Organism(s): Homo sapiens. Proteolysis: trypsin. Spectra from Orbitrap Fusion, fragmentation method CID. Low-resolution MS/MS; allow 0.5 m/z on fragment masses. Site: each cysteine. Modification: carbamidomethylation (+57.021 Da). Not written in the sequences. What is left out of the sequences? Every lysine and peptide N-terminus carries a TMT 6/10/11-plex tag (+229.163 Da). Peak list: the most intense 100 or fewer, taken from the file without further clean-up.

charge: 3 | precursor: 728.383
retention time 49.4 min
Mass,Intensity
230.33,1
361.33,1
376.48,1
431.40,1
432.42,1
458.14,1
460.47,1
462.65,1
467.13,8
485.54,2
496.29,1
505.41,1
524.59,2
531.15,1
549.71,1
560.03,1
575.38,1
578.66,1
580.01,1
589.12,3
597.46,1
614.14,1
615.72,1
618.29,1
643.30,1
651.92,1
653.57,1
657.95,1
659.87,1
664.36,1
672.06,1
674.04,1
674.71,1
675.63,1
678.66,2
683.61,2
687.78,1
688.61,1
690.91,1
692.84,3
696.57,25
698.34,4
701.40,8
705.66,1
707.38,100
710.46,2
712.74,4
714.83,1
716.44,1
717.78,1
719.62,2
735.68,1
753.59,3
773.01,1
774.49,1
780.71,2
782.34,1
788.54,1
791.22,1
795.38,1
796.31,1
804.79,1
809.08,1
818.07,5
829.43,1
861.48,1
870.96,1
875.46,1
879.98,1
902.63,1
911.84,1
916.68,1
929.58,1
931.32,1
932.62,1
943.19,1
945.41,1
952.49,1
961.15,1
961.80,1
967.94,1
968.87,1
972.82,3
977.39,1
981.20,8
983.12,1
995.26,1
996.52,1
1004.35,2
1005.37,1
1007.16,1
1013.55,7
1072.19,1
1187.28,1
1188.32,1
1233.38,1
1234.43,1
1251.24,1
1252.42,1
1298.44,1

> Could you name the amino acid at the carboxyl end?
That is arginine (R).

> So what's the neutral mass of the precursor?
(m/z − 1.00728) × 3 = 2182.127 Da.

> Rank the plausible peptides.
GM[Oxidation]DELSEEDKLTVSR [0.99]

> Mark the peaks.
y6(2+): 467.13
y8(2+): 589.12
y10(2+): 696.57
y11(2+): 753.59
y12(2+): 818.07

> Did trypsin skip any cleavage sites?
The peptide has 1, after K10.

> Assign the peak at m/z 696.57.
mz=696.57; ion=y10(2+); description=the last 10 residues (SEEDKLTVSR), charge 2+

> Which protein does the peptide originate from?
ATP synthase F(1) complex subunit beta, mitochondrial (ATP5F1B, P06576), residues 442 to 456.

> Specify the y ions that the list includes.
y6, y8, y10, y11 and y12.